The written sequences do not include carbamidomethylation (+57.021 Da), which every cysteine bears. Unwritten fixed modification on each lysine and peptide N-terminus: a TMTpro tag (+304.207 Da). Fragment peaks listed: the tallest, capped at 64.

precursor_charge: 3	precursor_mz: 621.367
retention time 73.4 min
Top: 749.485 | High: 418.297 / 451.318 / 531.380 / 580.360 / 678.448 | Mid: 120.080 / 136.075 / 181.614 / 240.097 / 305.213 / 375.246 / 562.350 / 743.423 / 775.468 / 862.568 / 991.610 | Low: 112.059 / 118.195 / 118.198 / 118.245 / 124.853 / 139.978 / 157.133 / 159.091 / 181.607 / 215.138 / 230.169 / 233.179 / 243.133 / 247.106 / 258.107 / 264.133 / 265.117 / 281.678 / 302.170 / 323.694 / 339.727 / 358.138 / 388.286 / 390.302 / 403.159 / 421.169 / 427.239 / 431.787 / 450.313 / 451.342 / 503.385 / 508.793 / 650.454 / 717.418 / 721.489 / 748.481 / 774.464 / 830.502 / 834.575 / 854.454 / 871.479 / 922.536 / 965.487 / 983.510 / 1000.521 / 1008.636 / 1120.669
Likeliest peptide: LIFAIEQYEK - almost certain
Formula: C76[13C]14H142N14[15N]4O23
Protein's organism: Homo sapiens
Residues the ladder does not order: none
Fragment annotation: 120.080 imm(F), 136.075 imm(Y), 215.138 IE-CO internal, 240.097 EQ-H2O internal, 243.133 IE internal, 258.107 EQ internal, 281.678 y2-H2O^2+, 305.213 intact tag, 390.302 a1, 403.159 EQY-H2O internal, 418.297 b1, 421.169 EQY internal, 427.239 y4-H2O^2+, 451.318 y1, 503.385 a2, 531.380 b2, 562.350 y2-H2O, 580.360 y2, 650.454 a3, 678.448 b3, 721.489 a4, 743.423 y3, 749.485 b4, 834.575 a5, 854.454 y4-NH3, 862.568 b5, 871.479 y4, 991.610 b6, 1000.521 y5

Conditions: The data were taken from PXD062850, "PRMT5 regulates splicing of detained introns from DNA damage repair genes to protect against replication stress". Species: Homo sapiens. Protein cleavage by trypsin. The instrument was Orbitrap Eclipse, and the fragmentation method was HCD.